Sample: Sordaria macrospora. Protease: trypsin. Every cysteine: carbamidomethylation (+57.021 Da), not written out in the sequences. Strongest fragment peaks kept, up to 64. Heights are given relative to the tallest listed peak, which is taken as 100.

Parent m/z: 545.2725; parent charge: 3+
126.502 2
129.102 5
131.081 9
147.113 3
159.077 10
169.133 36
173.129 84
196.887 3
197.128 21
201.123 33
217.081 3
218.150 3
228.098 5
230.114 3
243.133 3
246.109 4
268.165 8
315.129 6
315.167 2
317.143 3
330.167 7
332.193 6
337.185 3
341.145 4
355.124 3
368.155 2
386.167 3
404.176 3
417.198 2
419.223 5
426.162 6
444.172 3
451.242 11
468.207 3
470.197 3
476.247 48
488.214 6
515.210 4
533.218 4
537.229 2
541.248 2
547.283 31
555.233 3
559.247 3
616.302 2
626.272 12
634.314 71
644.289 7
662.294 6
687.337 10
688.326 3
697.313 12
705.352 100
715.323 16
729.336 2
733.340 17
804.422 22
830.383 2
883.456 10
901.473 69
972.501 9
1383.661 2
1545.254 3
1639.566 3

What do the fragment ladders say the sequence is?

The precursor has m/z 545.2725 and charge 3+, which gives a neutral mass of 1632.796 Da.

y-ion ladder, read starting at the C-terminus, from H2O plus a proton (19.018):
y1 147.113: +128.095 = K
y2 218.150: +71.037 = A
y3 332.193: +114.043 = N
y4 419.223: +87.030 = S
y5 476.247: +57.024 = G
y6 547.283: +71.036 = A
y7 634.314: +87.031 = S
y8 705.352: +71.038 = A
y9 804.422: +99.070 = V
y10 901.473: +97.051 = P
y11 972.501: +71.028 = A
Step from the last y ion to MH+: 661.30 = residues left unassigned

The b ladder begins at 1.007 (a proton) and is read from the N-terminus:
b2 201.123: +200.116 = a gap that could be L/I + S, or T + V
b3 330.167: +129.044 = E
b4 417.198: +87.031 = S
b? 662.294: +245.096 = a gap that could be M + N
b? 733.340: +71.046 = A
b? 830.383: +97.043 = P

These steps get as far as [200.116]ES[245.096]APVASAGSNAK, leaving the gaps open.

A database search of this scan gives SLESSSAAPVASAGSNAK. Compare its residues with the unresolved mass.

Gap 200.116 -> SL (200.116)
Gap 245.096 -> SSA (245.101)
Total: 1632.795 Da calculated, 1632.796 Da from the precursor.

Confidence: 0.99
Fragment matches: [(147.113, "y1"), (218.150, "y2"), (332.193, "y3"), (419.223, "y4"), (476.247, "y5"), (547.283, "y6"), (634.314, "y7"), (705.352, "y8"), (804.422, "y9"), (901.473, "y10"), (451.242, "y10 2+"), (972.501, "y11"), (201.123, "b2"), (330.167, "b3"), (417.198, "b4"), (662.294, "b7"), (733.340, "b8"), (830.383, "b9"), (129.102, "y1-H2O"), (315.167, "y3-NH3"), (230.114, "y5-NH3 2+"), (616.302, "y7-H2O"), (687.337, "y8-H2O"), (688.326, "y8-NH3"), (883.456, "y10-H2O"), (644.289, "b7-H2O"), (715.323, "b8-H2O"), (173.129, "a2"), (131.081, "int(SA-CO)"), (159.077, "int(SA)"), (169.133, "int(PV-CO)"), (197.128, "int(PV)"), (217.081, "int(ES)"), (228.098, "int(SSA-H2O)"), (243.133, "int(LE)"), (246.109, "int(SSA)"), (268.165, "int(APV)"), (317.143, "int(SSAA)")]